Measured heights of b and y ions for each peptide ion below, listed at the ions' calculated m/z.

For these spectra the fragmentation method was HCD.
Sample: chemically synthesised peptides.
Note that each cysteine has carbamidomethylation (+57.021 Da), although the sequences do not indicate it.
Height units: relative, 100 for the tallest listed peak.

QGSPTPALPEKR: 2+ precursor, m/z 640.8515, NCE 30
175.1190 = 14 = y1+
186.0873 = 25 = b2+
273.1194 = 23 = b3+
303.2139 = 22 = y2+
405.7452 = 44 = y7++
471.2198 = 4 = b5+
504.7955 = 26 = y9++
529.3093 = 47 = y4+
548.3115 = 12 = y10++
713.4304 = 4 = y6+
810.4832 = 100 = y7+
911.5309 = 10 = y8+
1008.5837 = 63 = y9+
1095.6157 = 6 = y10+

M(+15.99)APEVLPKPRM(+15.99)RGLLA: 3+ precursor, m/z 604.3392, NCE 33
203.1390 = 1 = y2+
219.0798 = 25 = b2+
316.1326 = 1 = b3+
445.1751 = 1 = b4+
465.2711 = 1 = y8++
529.3186 = 1 = y9++
544.2436 = 1 = b5+
568.3182 = 1 = b10++
577.8450 = 12 = y10++
634.3870 = 11 = y11++
683.9212 = 20 = y12++
748.4425 = 15 = y13++
796.9689 = 100 = y14++
832.4822 = 6 = y7+
832.4874 = 6 = y15++
1154.6826 = 1 = y10+

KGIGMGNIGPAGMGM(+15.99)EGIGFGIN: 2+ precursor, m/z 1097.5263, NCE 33
133.0608 = 86 = y1+
186.1237 = 7 = b2+
246.1448 = 51 = y2+
299.2078 = 28 = b3+
303.1663 = 24 = y3+
356.2292 = 16 = b4+
450.2347 = 22 = y4+
487.2697 = 28 = b5+
507.2562 = 32 = y5+
527.2791 = 11 = b12++
544.2912 = 18 = b6+
620.3402 = 9 = y6+
621.3101 = 13 = b14++
658.3341 = 44 = b7+
677.3617 = 10 = y7+
694.8278 = 11 = b15++
759.3491 = 10 = b16++
771.4182 = 100 = b8+
787.8598 = 28 = b17++
806.4043 = 6 = y8+
828.4396 = 59 = b9+
844.4019 = 10 = b18++
872.9126 = 8 = b19++
996.5295 = 44 = b11+
1053.5510 = 16 = b12+
1184.5914 = 37 = b13+
1241.6129 = 11 = b14+
1388.6483 = 7 = b15+

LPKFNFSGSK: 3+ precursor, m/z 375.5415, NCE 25
147.1128 = 3 = y1+
189.6028 = 1 = y4++
211.1441 = 1 = b2+
234.1448 = 2 = y2+
263.1370 = 1 = y5++
291.1663 = 6 = y3+
378.1983 = 12 = y4+
457.7402 = 14 = y8++
486.3075 = 1 = b4+
489.7558 = 1 = b9++
506.2665 = 100 = y9++
525.2667 = 4 = y5+
600.3504 = 2 = b5+
639.3097 = 5 = y6+
747.4188 = 1 = b6+
786.3781 = 31 = y7+
914.4730 = 6 = y8+

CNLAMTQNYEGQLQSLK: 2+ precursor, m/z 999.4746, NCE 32
147.1128 = 9 = y1+
275.0808 = 87 = b2+
347.2289 = 16 = y3+
388.1649 = 100 = b3+
459.2020 = 15 = b4+
475.2875 = 13 = y4+
588.3715 = 17 = y5+
590.2425 = 11 = b5+
773.4516 = 13 = y7+
902.4942 = 14 = y8+
1065.5575 = 12 = y9+
1179.6005 = 37 = y10+
1408.7067 = 17 = y12+

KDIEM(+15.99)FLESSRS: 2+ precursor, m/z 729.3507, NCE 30
106.0499 = 4 = y1+
244.1292 = 62 = b2+
262.1510 = 8 = y2+
349.1830 = 18 = y3+
357.2133 = 52 = b3+
436.2150 = 75 = y4+
486.2558 = 29 = b4+
565.2576 = 80 = y5+
633.2913 = 16 = b5+
676.8294 = 44 = b11++
678.3417 = 75 = y6+
780.3597 = 13 = b6+
825.4101 = 100 = y7+
893.4437 = 16 = b7+
972.4455 = 60 = y8+
1022.4863 = 16 = b8+
1101.4882 = 48 = y9+
1214.5721 = 32 = y10+
1329.5991 = 38 = y11+

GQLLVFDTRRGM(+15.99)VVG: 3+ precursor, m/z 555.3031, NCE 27
175.1077 = 1 = y2+
186.0873 = 66 = b2+
299.1714 = 19 = b3+
412.2554 = 3 = b4+
446.2451 = 15 = y8++
503.7585 = 2 = y9++
511.3239 = 1 = b5+
577.2928 = 19 = y10++
626.8270 = 53 = y11++
683.3690 = 79 = y12++
739.9110 = 100 = y13++
745.4008 = 2 = b13++
794.9351 = 1 = b14++

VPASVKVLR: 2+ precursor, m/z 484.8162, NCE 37
175.1190 = 18 = y1+
197.1284 = 11 = b2+
258.1868 = 3 = y4++
268.1656 = 2 = b3+
288.2030 = 4 = y2+
307.7210 = 2 = y5++
351.2371 = 15 = y6++
355.1976 = 5 = b4+
386.7556 = 22 = y7++
387.2714 = 18 = y3+
435.2820 = 100 = y8++
515.3664 = 35 = y4+
582.3610 = 3 = b6+
614.4348 = 18 = y5+
681.4294 = 1 = b7+
701.4669 = 72 = y6+
772.5040 = 82 = y7+
869.5567 = 30 = y8+

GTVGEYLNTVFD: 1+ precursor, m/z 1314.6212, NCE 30
159.0764 = 17 = b2+
258.1448 = 22 = b3+
281.1132 = 45 = y2+
315.1663 = 100 = b4+
380.1816 = 19 = y3+
444.2089 = 64 = b5+
607.2722 = 87 = b6+
720.3563 = 69 = b7+
834.3992 = 44 = b8+
935.4469 = 62 = b9+

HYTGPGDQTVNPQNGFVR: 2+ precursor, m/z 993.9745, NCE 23
175.1190 = 16 = y1+
301.1295 = 100 = b2+
402.1772 = 21 = b3+
459.1987 = 16 = b4+
478.2773 = 8 = y4+
592.3202 = 8 = y5+
728.2998 = 44 = b7+
764.8788 = 10 = y14++
793.3895 = 8 = y15++
817.4315 = 51 = y7+
843.9133 = 41 = y16++
856.3584 = 11 = b8+
925.4450 = 37 = y17++
931.4744 = 37 = y8+
957.4061 = 10 = b9+
1030.5428 = 13 = y9+
1056.4745 = 24 = b10+
1131.5906 = 11 = y10+
1170.5175 = 29 = b11+
1259.6492 = 40 = y11+
1509.6718 = 6 = b14+
1585.7717 = 26 = y15+
1686.8195 = 61 = y16+

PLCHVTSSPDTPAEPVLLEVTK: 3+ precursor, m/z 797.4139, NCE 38
147.1128 = 45 = y1+
211.1441 = 35 = b2+
248.1605 = 35 = y2+
304.1547 = 7 = b5++
347.2289 = 29 = y3+
354.6785 = 9 = b6++
371.1747 = 28 = b3+
449.7840 = 12 = y8++
476.2715 = 27 = y4+
508.2337 = 49 = b4+
547.7504 = 14 = b10++
589.3555 = 33 = y5+
607.3021 = 60 = b5+
702.4396 = 36 = y6+
708.3497 = 28 = b6+
795.3818 = 15 = b7+
801.5081 = 10 = y7+
882.4138 = 43 = b8+
898.5608 = 100 = y8+
1027.6034 = 18 = y9+
1094.4935 = 18 = b10+
1098.6405 = 20 = y10+
1195.6932 = 16 = y11+

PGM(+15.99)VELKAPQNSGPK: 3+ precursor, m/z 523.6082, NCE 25
147.1128 = 7 = y1+
155.0815 = 22 = b2+
244.1656 = 8 = y2+
302.1169 = 29 = b3+
364.1903 = 86 = y7++
386.2071 = 4 = b7++
388.2191 = 4 = y4+
399.7089 = 56 = y8++
401.1853 = 18 = b4+
421.7257 = 65 = b8++
463.7563 = 15 = y9++
470.2520 = 8 = b9++
520.2984 = 71 = y10++
530.2279 = 35 = b5+
584.8196 = 22 = y11++
630.3206 = 9 = y6+
634.3539 = 42 = y12++
643.3120 = 26 = b6+
663.3295 = 9 = b13++
707.8716 = 32 = y13++
727.3734 = 100 = y7+
736.3823 = 86 = y14++
771.4069 = 19 = b7+
798.4105 = 39 = y8+
842.4440 = 14 = b8+

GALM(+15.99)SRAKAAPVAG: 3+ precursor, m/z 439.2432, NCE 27
129.0659 = 10 = b2+
147.0764 = 56 = y2+
242.1499 = 9 = b3+
316.6629 = 1 = b6++
343.1976 = 2 = y4+
389.1853 = 5 = b4+
414.2347 = 1 = y5+
416.2289 = 1 = b8++
451.7475 = 4 = b9++
464.2722 = 1 = y10++
476.2173 = 1 = b5+
487.2660 = 48 = b10++
535.7924 = 21 = b11++
537.7899 = 4 = y11++
585.3266 = 100 = b12++
594.3319 = 14 = y12++
620.8452 = 7 = b13++
632.3185 = 3 = b6+
684.4039 = 1 = y8+
703.3556 = 4 = b7+
831.4506 = 4 = b8+
902.4877 = 3 = b9+
973.5248 = 10 = b10+

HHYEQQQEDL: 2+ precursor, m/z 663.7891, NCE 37
132.1019 = 26 = y1+
247.1288 = 32 = y2+
275.1251 = 100 = b2+
348.1484 = 30 = b5++
412.1777 = 16 = b6++
438.1884 = 20 = b3+
567.2310 = 37 = b4+
695.2896 = 35 = b5+
823.3482 = 29 = b6+
951.4067 = 8 = b7+